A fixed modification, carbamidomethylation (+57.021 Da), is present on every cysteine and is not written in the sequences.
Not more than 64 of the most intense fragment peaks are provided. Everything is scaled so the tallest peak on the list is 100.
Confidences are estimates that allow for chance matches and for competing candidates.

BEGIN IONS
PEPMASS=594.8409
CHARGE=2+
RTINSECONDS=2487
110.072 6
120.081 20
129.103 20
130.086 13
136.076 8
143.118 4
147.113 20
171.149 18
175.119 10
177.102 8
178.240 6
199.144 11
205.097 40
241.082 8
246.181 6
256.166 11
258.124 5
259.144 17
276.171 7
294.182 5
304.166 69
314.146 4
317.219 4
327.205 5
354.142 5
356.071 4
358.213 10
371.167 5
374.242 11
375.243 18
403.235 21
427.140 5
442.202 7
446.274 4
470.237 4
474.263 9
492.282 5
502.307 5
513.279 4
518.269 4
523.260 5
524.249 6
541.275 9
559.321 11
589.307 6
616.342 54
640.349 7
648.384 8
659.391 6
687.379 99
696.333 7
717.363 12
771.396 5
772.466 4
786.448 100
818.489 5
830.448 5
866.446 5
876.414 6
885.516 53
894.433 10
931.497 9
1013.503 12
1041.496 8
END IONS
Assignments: y1 at 147.113; y2 at 246.181; y3 at 317.219; y4 at 374.242; y6 at 559.321; y7 at 616.342; y9 at 786.448; y10 at 885.516; b2 at 205.097; b3 at 304.166; b4 at 403.235; b5 at 502.307; b8 at 687.379; y1-18 at 129.103; y1-17 at 130.086; a2 at 177.102; a3 at 276.171; a8 at 659.391; internal VV-28 at 171.149; internal VV at 199.144; internal GVV at 256.166; internal AGGQ at 314.146; internal VVAG at 327.205; immonium F at 120.081
Likeliest peptide: FGVVVAGGQGAVK
Posterior probability: 99%
Modifications: none | Elemental formula: C54H89N15O15 | Calculated mass: 1187.6663 Da | Precursor error: +0.8 ppm | Explained intensity: 69% | Bonds covered: 11 of 12 | Observed mass: 1187.667 Da

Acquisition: Sample species: Moorella thermoacetica ATCC 39073. The proteins had been digested by trypsin. Fragmentation by HCD; spectra measured on Orbitrap Fusion Lumos.